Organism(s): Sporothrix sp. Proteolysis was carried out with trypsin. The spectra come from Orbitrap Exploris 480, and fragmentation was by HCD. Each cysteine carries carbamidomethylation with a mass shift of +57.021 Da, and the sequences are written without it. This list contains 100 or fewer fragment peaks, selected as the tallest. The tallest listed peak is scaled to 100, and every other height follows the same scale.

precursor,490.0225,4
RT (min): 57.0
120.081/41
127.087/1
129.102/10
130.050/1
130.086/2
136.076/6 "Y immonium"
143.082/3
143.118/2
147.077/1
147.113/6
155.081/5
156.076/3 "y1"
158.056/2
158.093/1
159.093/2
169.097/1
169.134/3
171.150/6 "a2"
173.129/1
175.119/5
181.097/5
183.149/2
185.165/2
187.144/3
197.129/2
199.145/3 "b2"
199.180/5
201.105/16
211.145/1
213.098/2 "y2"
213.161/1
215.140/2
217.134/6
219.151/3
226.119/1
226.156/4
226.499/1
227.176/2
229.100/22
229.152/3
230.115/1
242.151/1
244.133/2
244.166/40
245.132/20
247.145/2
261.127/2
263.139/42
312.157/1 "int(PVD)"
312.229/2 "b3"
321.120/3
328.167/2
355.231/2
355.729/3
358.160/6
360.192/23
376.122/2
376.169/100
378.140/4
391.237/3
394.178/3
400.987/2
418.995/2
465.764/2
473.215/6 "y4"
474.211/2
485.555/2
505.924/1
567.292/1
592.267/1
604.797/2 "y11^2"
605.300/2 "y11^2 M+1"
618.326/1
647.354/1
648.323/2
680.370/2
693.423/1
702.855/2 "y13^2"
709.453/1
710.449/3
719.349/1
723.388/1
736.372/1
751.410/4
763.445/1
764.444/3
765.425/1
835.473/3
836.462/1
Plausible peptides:
1. VVIIQPVDAGNKLHPYGH: 60%
Observed mass: 1956.061 Da